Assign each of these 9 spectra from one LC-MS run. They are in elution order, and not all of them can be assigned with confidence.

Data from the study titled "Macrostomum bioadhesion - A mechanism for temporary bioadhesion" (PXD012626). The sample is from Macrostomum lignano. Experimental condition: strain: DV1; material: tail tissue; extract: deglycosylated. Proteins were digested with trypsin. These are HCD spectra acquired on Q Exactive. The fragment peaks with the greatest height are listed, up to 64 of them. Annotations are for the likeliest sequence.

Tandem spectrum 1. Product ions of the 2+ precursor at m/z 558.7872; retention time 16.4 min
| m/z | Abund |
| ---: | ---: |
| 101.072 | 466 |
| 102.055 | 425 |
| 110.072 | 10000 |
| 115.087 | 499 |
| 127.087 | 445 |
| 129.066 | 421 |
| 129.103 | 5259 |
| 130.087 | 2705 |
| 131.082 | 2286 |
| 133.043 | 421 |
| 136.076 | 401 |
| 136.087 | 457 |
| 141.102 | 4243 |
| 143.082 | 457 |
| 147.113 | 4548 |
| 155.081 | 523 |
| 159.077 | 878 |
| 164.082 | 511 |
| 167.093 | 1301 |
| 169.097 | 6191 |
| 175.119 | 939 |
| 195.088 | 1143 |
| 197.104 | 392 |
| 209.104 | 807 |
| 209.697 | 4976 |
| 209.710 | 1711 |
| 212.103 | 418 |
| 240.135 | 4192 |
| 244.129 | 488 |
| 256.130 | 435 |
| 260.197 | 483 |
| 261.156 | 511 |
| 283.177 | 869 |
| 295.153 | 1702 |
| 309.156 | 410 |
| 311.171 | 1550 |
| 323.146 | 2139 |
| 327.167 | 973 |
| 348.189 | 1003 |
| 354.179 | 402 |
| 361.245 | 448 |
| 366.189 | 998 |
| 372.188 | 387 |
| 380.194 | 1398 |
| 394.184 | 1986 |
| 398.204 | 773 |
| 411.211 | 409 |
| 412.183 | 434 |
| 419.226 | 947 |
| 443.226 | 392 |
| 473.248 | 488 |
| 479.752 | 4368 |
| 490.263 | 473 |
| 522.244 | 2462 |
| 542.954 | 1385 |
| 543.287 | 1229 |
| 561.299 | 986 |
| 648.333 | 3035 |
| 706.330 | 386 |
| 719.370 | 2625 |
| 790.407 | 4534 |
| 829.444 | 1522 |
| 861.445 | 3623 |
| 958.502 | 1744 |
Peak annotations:
* 147.113 = y1
* 261.156 = y2
* 348.189 = y3
* 419.226 = y4
* 490.263 = y5
* 561.299 = y6
* 648.333 = y7
* 719.370 = y8
* 790.407 = y9
* 861.445 = y10
* 958.502 = y11
* 479.752 = y11++
* 159.077 = b2
* 256.130 = b3
* 327.167 = b4
* 398.204 = b5
* 129.103 = y1-H2O
* 130.087 = y1-NH3
* 244.129 = y2-NH3
* 543.287 = y6-H2O
* 309.156 = b4-H2O
* 380.194 = b5-H2O
* 131.082 = a2
* 240.135 = int. APA
* 311.171 = int. APAA
Ranked matches:
#1 SAPAAASAAASNK	99%
Chemical formula: C45H77N15O18; Error: +2.5 ppm; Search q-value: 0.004; Order not shown by the fragments: S1-A2

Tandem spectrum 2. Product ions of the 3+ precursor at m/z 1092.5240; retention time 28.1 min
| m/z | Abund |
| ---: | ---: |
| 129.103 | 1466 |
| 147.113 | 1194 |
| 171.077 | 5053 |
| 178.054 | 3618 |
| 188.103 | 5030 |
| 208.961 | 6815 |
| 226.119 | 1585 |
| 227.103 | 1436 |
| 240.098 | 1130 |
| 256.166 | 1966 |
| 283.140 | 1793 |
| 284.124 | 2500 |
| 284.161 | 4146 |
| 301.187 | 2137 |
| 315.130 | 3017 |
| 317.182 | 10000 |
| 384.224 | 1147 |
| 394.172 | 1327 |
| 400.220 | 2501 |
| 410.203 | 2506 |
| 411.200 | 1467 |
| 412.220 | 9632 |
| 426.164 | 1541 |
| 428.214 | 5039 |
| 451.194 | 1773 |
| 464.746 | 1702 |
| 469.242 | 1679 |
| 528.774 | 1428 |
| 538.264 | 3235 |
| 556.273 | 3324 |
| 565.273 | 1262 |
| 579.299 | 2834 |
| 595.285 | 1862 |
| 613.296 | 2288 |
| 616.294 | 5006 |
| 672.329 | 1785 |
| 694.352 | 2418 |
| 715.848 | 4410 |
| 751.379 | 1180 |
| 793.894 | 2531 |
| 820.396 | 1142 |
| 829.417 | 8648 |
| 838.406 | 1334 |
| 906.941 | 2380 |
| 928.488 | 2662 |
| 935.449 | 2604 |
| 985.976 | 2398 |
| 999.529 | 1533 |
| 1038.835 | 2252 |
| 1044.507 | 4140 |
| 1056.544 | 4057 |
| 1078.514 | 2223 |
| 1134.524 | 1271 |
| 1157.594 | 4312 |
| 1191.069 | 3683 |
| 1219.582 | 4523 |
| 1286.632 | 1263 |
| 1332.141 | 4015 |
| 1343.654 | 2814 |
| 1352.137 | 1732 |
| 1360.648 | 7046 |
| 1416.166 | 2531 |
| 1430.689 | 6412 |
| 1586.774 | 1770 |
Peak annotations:
* 147.113 = y1
* 317.182 = y3
* 616.294 = y6
* 829.417 = y8
* 928.488 = y9
* 464.746 = y9++
* 999.529 = y10
* 1056.544 = y11
* 528.774 = y11++
* 1157.594 = y12
* 579.299 = y12++
* 1286.632 = y13
* 1343.654 = y14
* 672.329 = y14++
* 1430.689 = y15
* 715.848 = y15++
* 1586.774 = y17
* 793.894 = y17++
* 906.941 = y19++
* 935.449 = y20++
* 985.976 = y21++
* 1078.514 = y23++
* 1191.069 = y25++
* 1219.582 = y26++
* 1332.141 = y28++
* 1360.648 = y29++
* 1044.507 = y33+++
* 315.130 = b4
* 428.214 = b5
* 556.273 = b6
* 613.296 = b7
* 838.406 = b9
* 129.103 = y1-H2O
* 1352.137 = y29-NH3++
* 1416.166 = y30-NH3++
* 240.098 = b3-H2O
* 410.203 = b5-H2O
* 538.264 = b6-H2O
* 595.285 = b7-H2O
* 820.396 = b9-H2O
* 400.220 = a5
* 171.077 = int. P[Oxidation]G
* 226.119 = int. PQ
* 227.103 = int. PE
* 283.140 = int. QGP
* 284.124 = int. GPE
* 284.161 = int. P[Oxidation]GL
* 411.200 = int. QGPQ
* 412.220 = int. P[Oxidation]GLQ
* 469.242 = int. P[Oxidation]GLQG
* 565.273 = int. PQGPQG
Ranked matches:
#1 GSP[Oxidation]GLQGPQGPQGQTGPEGVSGETGAVGRP[Oxidation]GEP[Oxidation]GK	70%

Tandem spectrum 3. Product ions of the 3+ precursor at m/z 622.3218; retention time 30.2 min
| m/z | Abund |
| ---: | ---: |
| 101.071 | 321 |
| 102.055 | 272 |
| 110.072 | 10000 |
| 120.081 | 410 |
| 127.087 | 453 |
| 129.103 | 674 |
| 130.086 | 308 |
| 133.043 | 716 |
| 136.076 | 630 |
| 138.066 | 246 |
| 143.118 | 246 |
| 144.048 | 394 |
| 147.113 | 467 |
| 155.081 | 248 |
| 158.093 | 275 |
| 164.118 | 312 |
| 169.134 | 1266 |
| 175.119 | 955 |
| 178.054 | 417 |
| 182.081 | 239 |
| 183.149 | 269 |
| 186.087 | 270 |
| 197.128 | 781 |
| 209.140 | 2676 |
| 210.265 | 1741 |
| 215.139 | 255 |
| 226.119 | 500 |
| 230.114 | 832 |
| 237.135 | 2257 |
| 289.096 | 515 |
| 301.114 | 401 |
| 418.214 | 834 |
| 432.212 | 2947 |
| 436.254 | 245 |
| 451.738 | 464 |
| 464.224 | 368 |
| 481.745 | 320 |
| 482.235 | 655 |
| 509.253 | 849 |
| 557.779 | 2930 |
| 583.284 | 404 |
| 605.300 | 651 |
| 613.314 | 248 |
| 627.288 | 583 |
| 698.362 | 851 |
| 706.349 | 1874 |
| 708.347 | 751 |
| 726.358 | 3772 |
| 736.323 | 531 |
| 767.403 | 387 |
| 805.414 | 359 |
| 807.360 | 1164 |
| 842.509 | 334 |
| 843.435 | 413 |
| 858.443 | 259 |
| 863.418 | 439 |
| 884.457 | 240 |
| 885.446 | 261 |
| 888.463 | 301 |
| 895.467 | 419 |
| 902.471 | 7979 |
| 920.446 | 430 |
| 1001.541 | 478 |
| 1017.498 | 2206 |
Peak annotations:
* 175.119 = y1
* 605.300 = y7
* 706.349 = y8
* 805.414 = y9
* 902.471 = y10
* 451.738 = y10++
* 1001.541 = y11
* 237.135 = b2
* 482.235 = b5
* 726.358 = b7
* 863.418 = b8
* 432.212 = b8++
* 481.745 = b9++
* 158.093 = y1-NH3
* 884.457 = y10-H2O
* 885.446 = y10-NH3
* 464.224 = b5-H2O
* 708.347 = b7-H2O
* 209.140 = a2
* 698.362 = a7
* 169.134 = int. VP-CO
* 186.087 = int. GGA
* 197.128 = int. VP
* 230.114 = int. GAT
* 110.072 = immonium H
* 120.081 = immonium F
Ranked matches:
#1 HVTGSPFHVPVTGGGATSR as its M+1 isotope	99%
Chemical formula: C81H126N26O25; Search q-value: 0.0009; Order not shown by the fragments: H1-V2, T3-S5, P6-F7, G13-S18

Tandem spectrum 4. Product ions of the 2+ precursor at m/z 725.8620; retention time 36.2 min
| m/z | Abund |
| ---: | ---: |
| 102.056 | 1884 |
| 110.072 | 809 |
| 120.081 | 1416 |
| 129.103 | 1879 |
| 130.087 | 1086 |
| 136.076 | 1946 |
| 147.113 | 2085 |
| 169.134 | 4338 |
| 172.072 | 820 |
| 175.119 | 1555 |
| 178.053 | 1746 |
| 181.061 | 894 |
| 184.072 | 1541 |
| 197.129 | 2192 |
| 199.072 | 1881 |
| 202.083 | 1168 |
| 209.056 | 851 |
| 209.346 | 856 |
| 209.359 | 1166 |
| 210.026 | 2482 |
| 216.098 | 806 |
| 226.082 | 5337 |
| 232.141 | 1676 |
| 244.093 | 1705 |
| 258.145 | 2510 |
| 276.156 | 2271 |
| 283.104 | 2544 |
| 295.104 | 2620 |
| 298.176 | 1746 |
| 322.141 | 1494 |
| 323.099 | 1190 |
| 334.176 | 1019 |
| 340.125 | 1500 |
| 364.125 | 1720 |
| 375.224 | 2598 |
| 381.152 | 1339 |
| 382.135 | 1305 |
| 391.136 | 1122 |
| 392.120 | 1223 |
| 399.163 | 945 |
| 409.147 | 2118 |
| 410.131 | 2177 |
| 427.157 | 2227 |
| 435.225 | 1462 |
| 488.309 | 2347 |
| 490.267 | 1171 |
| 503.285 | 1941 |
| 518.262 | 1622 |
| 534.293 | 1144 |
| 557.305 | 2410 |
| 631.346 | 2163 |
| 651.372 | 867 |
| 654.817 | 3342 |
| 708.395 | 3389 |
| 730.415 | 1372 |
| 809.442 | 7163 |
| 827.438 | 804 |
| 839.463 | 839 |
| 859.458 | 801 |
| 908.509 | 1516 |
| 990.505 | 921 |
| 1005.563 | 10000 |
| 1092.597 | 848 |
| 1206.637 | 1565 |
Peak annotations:
* 147.113 = y1
* 276.156 = y2
* 375.224 = y3
* 488.309 = y4
* 651.372 = y5
* 708.395 = y6
* 809.442 = y7
* 908.509 = y8
* 1005.563 = y9
* 503.285 = y9++
* 1092.597 = y10
* 1206.637 = y12
* 244.093 = b2
* 129.103 = y1-H2O
* 130.087 = y1-NH3
* 258.145 = y2-H2O
* 226.082 = b2-H2O
* 283.104 = b3-H2O
* 340.125 = b4-H2O
* 427.157 = b5-H2O
* 102.056 = a1
* 216.098 = a2
* 169.134 = int. PV-CO
* 172.072 = int. NG
* 184.072 = int. GGS-H2O
* 197.129 = int. PV
* 202.083 = int. GGS
* 298.176 = int. PVT
* 322.141 = int. TGY
* 334.176 = int. GYL
* 435.225 = int. TGYL
* 518.262 = int. PVTGY
* 631.346 = int. PVTGYL
* 136.076 = immonium Y
Ranked matches:
#1 ENGGSPVTGYLVEK as its M+1 isotope	90%
Chemical formula: C63H100N16O23; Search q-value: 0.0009; Order not shown by the fragments: E1-N2

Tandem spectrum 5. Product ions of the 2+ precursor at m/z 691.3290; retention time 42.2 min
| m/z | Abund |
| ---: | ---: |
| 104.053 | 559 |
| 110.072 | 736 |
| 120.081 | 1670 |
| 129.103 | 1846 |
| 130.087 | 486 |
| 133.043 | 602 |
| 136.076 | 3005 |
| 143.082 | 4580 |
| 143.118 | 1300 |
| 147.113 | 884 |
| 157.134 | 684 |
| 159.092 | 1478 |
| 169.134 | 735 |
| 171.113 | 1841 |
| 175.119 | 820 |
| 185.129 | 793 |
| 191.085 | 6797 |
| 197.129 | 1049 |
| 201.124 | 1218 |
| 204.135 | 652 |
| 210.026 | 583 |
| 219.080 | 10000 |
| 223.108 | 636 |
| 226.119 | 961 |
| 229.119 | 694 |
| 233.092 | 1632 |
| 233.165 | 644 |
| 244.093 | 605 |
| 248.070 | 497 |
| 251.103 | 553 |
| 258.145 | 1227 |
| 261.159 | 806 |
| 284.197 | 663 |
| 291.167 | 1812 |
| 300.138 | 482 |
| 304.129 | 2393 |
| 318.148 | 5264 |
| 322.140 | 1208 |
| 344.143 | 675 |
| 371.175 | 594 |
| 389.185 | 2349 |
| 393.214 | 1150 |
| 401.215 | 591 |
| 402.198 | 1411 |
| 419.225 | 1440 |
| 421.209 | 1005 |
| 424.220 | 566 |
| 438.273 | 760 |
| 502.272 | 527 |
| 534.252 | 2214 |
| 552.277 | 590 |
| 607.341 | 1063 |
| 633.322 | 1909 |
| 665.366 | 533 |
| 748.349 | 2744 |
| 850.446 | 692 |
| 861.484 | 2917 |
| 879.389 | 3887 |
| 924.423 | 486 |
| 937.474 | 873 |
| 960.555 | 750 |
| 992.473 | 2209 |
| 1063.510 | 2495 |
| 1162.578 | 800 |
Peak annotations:
* 147.113 = y1
* 204.135 = y2
* 291.167 = y3
* 419.225 = y4
* 534.252 = y5
* 879.389 = y8
* 992.473 = y9
* 1063.510 = y10
* 1162.578 = y11
* 219.080 = b2
* 318.148 = b3
* 389.185 = b4
* 502.272 = b5
* 129.103 = y1-H2O
* 130.087 = y1-NH3
* 401.215 = y4-H2O
* 402.198 = y4-NH3
* 300.138 = b3-H2O
* 371.175 = b4-H2O
* 191.085 = a2
* 143.118 = int. VA-CO
* 157.134 = int. AL-CO
* 171.113 = int. VA
* 185.129 = int. AL
* 244.093 = int. DQ
* 284.197 = int. VAL
* 104.053 = immonium M
Ranked matches:
#1 SMVALMDVDQSGK as its M+1 isotope	99%
Chemical formula: C56H97N15O21S2; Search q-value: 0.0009; Order not shown by the fragments: S1-M2, M6-V8

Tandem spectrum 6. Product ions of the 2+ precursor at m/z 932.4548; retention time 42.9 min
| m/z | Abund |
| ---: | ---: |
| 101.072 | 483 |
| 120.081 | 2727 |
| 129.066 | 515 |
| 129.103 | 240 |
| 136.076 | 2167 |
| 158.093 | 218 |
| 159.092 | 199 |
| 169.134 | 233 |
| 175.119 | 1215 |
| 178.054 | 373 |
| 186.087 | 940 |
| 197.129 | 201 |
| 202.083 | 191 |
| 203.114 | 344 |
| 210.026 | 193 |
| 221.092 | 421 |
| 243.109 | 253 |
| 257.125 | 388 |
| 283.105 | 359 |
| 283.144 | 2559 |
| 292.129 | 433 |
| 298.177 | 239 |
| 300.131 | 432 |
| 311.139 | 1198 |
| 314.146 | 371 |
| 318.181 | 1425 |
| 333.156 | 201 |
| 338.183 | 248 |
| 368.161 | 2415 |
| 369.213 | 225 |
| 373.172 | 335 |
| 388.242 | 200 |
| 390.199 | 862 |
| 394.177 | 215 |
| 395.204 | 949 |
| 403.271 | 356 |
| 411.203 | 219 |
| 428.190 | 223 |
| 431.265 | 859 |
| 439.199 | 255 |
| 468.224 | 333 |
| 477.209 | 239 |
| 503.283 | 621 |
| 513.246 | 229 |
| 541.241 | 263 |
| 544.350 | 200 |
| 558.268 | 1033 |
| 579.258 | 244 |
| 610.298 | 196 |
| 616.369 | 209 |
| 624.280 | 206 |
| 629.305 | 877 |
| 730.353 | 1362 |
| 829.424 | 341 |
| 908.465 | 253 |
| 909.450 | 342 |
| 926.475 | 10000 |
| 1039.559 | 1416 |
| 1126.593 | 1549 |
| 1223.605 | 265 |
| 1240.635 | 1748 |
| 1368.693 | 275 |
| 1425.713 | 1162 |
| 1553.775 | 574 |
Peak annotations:
* 175.119 = y1
* 338.183 = y2
* 395.204 = y3
* 558.268 = y4
* 629.305 = y5
* 730.353 = y6
* 829.424 = y7
* 926.475 = y8
* 1039.559 = y9
* 1126.593 = y10
* 1240.635 = y11
* 1368.693 = y12
* 1425.713 = y13
* 1553.775 = y15
* 311.139 = b2
* 368.161 = b3
* 439.199 = b4
* 624.280 = b6
* 158.093 = y1-NH3
* 541.241 = y4-NH3
* 908.465 = y8-H2O
* 909.450 = y8-NH3
* 1223.605 = y11-NH3
* 283.144 = a2
* 411.203 = a4
* 129.066 = int. GA
* 169.134 = int. PV-CO
* 186.087 = int. GQ
* 197.129 = int. PV
* 202.083 = int. NS
* 221.092 = int. YG
* 243.109 = int. QN
* 257.125 = int. AGQ
* 292.129 = int. YGA
* 298.177 = int. SLP
* 300.131 = int. GQN
* 314.146 = int. GAGQ
* 369.213 = int. PVTA
* 101.072 = immonium Q
* 120.081 = immonium F
* 136.076 = immonium Y
Ranked matches:
#1 FYGAGQNSLPVTAYGYR	99%
Chemical formula: C86H122N22O25; Error: -0.1 ppm; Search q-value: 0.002; Order not shown by the fragments: F1-Y2

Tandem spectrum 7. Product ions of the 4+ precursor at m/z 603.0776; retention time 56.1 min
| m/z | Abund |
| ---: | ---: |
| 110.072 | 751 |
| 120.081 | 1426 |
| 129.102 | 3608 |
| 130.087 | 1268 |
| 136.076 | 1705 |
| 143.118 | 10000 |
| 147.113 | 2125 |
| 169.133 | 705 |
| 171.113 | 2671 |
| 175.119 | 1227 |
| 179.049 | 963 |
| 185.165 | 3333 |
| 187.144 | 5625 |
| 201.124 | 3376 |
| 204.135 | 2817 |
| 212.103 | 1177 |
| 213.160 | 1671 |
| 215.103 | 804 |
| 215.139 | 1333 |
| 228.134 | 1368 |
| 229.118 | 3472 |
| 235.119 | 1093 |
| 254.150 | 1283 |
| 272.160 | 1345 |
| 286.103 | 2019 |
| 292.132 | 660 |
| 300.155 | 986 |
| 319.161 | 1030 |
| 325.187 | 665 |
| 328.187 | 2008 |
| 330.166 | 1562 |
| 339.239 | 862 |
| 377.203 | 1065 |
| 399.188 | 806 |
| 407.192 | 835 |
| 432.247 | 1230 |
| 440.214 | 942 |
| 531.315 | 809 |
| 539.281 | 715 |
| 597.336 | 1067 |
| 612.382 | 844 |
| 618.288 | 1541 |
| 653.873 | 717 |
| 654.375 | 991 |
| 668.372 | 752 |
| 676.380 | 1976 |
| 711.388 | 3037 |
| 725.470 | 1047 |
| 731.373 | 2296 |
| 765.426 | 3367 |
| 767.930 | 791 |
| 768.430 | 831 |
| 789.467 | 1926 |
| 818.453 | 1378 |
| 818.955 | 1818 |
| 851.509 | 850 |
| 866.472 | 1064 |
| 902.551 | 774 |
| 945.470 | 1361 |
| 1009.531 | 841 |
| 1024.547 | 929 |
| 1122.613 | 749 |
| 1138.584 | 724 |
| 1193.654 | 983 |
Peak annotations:
* 147.113 = y1
* 204.135 = y2
* 319.161 = y3
* 432.247 = y4
* 531.315 = y5
* 668.372 = y6
* 765.426 = y7
* 866.472 = y8
* 1024.547 = y10
* 1138.584 = y11
* 407.192 = b3
* 618.288 = b5
* 731.373 = b6
* 945.470 = b8
* 129.102 = y1-H2O
* 130.087 = y1-NH3
* 325.187 = int. PNI
* 328.187 = int. IVD
* 440.214 = int. DPNI
* 539.281 = int. PNIVD
* 110.072 = immonium H
* 136.076 = immonium Y
Ranked matches:
#1 YKDPNIVDLVLNSATPHVIDGK as its M+1 isotope	99%
Chemical formula: C108H174N28O34; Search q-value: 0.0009; Order not shown by the fragments: Y1-D3, P4-N5, V7-D8, L9-L11, S13-A14

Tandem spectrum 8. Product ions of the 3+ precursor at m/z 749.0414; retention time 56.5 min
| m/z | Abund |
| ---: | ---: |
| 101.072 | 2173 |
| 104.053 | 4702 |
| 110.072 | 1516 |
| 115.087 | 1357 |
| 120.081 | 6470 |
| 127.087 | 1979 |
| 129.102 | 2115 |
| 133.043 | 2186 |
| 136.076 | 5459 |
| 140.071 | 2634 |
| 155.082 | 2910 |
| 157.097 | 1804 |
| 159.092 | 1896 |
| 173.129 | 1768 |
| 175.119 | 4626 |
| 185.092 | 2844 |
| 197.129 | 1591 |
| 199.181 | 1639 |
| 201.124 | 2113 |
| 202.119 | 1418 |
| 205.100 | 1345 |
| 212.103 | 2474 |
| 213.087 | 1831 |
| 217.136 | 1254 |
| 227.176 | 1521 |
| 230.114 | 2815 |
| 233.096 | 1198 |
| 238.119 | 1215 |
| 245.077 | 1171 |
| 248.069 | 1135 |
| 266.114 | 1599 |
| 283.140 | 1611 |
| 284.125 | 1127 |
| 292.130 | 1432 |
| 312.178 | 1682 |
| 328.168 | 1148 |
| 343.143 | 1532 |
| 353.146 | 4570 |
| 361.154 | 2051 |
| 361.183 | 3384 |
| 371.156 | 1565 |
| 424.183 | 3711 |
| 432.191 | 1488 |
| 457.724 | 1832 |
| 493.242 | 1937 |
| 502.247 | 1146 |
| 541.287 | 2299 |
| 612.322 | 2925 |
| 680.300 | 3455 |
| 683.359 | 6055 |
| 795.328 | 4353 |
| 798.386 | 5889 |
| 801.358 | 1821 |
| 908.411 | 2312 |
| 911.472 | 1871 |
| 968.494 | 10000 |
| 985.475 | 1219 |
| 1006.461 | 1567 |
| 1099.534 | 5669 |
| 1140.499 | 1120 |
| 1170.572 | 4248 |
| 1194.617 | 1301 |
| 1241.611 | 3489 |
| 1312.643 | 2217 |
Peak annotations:
* 175.119 = y1
* 312.178 = y2
* 541.287 = y4
* 612.322 = y5
* 683.359 = y6
* 798.386 = y7
* 911.472 = y8
* 968.494 = y9
* 1099.534 = y10
* 1170.572 = y11
* 1241.611 = y12
* 1312.643 = y13
* 230.114 = b2
* 212.103 = b2-H2O
* 213.087 = b2-NH3
* 283.140 = b3-H2O
* 284.125 = b3-NH3
* 371.156 = b4-NH3
* 801.358 = b8-H2O
* 985.475 = b10-H2O
* 101.072 = a1
* 202.119 = a2
* 173.129 = int. SL-CO
* 201.124 = int. SL
* 248.069 = int. C[Carbamidomethyl]S
* 343.143 = int. LC[Carbamidomethyl]S-H2O
* 361.154 = int. LC[Carbamidomethyl]S
* 432.191 = int. SALC[Carbamidomethyl]
* 104.053 = immonium M
* 110.072 = immonium H
* 133.043 = immonium C(cam)
Ranked matches:
#1 QTASALC[Carbamidomethyl]SLAAAMGLDAATQHR as its M+1 isotope	90%
Chemical formula: C91H154N30O32S2; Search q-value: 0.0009; Order not shown by the fragments: Q1-T2, A3-L9, T19-Q20

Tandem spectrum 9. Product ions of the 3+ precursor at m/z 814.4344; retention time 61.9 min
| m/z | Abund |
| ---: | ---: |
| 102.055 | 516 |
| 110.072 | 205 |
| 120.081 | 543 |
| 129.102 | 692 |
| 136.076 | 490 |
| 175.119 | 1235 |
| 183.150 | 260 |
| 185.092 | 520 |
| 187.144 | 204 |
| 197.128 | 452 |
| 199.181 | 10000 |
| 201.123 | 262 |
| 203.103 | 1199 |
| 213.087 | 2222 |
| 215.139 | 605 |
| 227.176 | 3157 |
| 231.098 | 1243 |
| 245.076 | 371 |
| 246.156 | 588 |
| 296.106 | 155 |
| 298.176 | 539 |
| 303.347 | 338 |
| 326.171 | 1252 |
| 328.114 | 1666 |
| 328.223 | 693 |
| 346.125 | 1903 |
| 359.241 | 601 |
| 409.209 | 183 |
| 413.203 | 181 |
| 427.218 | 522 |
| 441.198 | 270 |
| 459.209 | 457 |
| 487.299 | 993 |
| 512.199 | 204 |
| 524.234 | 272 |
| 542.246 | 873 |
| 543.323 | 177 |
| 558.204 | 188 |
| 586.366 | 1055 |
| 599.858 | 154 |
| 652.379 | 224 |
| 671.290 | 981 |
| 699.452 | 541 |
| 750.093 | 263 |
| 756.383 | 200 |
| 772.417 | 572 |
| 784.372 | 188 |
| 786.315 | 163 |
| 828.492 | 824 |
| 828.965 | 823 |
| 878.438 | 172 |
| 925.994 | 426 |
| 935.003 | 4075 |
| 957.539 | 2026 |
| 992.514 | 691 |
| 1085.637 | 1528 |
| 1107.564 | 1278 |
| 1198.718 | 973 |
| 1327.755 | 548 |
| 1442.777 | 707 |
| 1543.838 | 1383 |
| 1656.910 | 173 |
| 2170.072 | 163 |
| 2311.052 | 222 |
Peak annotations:
* 175.119 = y1
* 246.156 = y2
* 359.241 = y3
* 487.299 = y4
* 586.366 = y5
* 699.452 = y6
* 828.492 = y7
* 957.539 = y8
* 1085.637 = y9
* 543.323 = y9++
* 1198.718 = y10
* 599.858 = y10++
* 1327.755 = y11
* 1442.777 = y12
* 1543.838 = y13
* 772.417 = y13++
* 1656.910 = y14
* 828.965 = y14++
* 935.003 = y16++
* 992.514 = y17++
* 1107.564 = y19++
* 227.176 = b2
* 328.223 = b3
* 784.372 = b7
* 925.994 = y16-H2O++
* 199.181 = a2
* 756.383 = a7
* 185.092 = int. DP-CO
* 187.144 = int. IT-CO
* 197.128 = int. IT-H2O
* 203.103 = int. TE-CO
* 213.087 = int. DP
* 215.139 = int. IT
* 231.098 = int. TE
* 245.076 = int. ED
* 326.171 = int. PDI
* 328.114 = int. DPD
* 346.125 = int. TED
* 427.218 = int. PDIT
* 441.198 = int. DPDI
* 459.209 = int. ITED
* 542.246 = int. PDITD
* 671.290 = int. PDITDE
* 102.055 = immonium E
Ranked matches:
#1 IITEDPDITDELKEEIVQLAR as its M+1 isotope	99%
Chemical formula: C106H178N26O39; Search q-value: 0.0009; Protein: EF-hand domain-containing protein (A0A1I8ITI7); Residues: 902-922; Species: Macrostomum lignano; Order not shown by the fragments: P6-D7